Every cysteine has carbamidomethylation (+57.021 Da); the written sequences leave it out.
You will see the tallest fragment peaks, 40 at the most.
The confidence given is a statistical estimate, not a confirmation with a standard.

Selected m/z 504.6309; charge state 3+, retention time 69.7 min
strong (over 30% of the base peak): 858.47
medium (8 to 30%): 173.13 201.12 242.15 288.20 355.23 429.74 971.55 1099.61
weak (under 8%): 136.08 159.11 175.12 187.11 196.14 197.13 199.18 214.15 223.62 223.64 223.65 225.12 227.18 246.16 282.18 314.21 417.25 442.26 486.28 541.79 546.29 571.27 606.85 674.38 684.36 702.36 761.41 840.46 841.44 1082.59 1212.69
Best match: VSLIQIPSKEELR, 99%
Monoisotopic mass: 1510.8719 Da; Precursor error: -0.7 ppm; Matched intensity: 92%; Backbone bonds with an ion: 11 of 12; Protein's organism: Cajanus cajan; Precursor neutral mass: 1510.871 Da; Residues the ladder does not order: V1-S2
Peaks accounted for: 159.11 is a2, 173.13 is int SL-CO, 175.12 is y1, 187.11 is b2, 199.18 is int LI-CO, 201.12 is int SL, 214.15 is int IQ-CO, 227.18 is int LI, 242.15 is int IQ, 282.18 is b3-H2O, 288.20 is y2, 314.21 is int SLI, 355.23 is int LIQ, 417.25 is y3, 429.74 is y7(2+), 442.26 is int SLIQ, 486.28 is y8(2+), 541.79 is y9-NH3(2+), 546.29 is y4, 571.27 is int PSKEE, 606.85 is y10(2+), 674.38 is y5, 684.36 is int PSKEEL, 761.41 is y6, 840.46 is y7-H2O, 841.44 is y7-NH3, 858.47 is y7, 971.55 is y8, 1082.59 is y9-NH3, 1099.61 is y9, 1212.69 is y10

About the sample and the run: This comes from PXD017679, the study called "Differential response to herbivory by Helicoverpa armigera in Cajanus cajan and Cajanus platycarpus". Sample from Cajanus cajan. Leaf protein extraction, FASP digestion with trypsin, C18 stage-tip cleanup, LC-MS/MS on Q Exactive HF. Conditions of this sample: material: leaf. Proteolysis: trypsin. Acquired on Q Exactive HF.